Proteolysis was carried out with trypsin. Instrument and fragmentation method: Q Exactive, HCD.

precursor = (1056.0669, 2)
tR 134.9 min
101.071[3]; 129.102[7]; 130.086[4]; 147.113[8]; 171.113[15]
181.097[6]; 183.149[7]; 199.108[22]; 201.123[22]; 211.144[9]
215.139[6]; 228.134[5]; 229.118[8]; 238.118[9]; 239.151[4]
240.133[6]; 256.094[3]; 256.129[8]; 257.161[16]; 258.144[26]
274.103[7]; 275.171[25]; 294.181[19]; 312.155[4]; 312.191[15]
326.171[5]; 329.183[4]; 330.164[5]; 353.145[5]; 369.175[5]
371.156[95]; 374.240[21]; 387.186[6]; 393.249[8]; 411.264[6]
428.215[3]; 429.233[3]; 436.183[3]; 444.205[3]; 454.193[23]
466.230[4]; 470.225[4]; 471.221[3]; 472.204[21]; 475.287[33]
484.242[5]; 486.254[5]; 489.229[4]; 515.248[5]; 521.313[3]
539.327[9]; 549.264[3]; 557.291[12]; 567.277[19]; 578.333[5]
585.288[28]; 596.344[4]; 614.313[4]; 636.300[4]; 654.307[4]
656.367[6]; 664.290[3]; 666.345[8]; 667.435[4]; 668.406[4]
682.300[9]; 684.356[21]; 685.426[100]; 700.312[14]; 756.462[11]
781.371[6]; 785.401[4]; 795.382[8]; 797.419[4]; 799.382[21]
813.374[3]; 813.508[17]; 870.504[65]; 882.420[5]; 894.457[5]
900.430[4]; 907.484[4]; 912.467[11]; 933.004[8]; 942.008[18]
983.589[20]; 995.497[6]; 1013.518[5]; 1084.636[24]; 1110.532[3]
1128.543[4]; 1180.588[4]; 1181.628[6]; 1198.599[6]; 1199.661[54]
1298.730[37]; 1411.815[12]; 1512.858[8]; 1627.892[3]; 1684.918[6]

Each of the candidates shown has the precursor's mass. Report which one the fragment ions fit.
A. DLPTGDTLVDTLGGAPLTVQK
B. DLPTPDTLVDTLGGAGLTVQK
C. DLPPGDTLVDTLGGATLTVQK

Selected: A, DLPTGDTLVDTLGGAPLTVQK.

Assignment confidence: 99%
Interpreted peaks:
147.113 y1
275.171 y2
374.240 y3
475.287 y4
685.426 y6
756.462 y7
870.504 y9
983.589 y10
1084.636 y11
1199.661 y12
1298.730 y13
1411.815 y14
1512.858 y15
1627.892 y16
1684.918 y17
942.008 y19++
229.118 b2
326.171 b3
484.242 b5
700.312 b7
912.467 b9
1128.543 b11
129.102 y1-H2O
130.086 y1-NH3
257.161 y2-H2O
258.144 y2-NH3
933.004 y19-H2O++
466.230 b5-H2O
682.300 b7-H2O
795.382 b8-H2O
894.457 b9-H2O
1110.532 b11-H2O
201.123 a2
171.113 internal LG
181.097 internal PT-H2O
183.149 internal LP-CO
199.108 internal PT
211.144 internal LP
215.139 internal TL
228.134 internal VQ
238.118 internal PTG-H2O
256.094 internal TGD-H2O
256.129 internal PTG
274.103 internal TGD
294.181 internal LPT-H2O
312.155 internal DTL-H2O
312.191 internal LPT
329.183 internal TVQ
330.164 internal DTL
371.156 internal PTGD
387.186 internal GDTL
429.233 internal DTLV
472.204 internal PTGDT
585.288 internal PTGDTL
101.071 Q immonium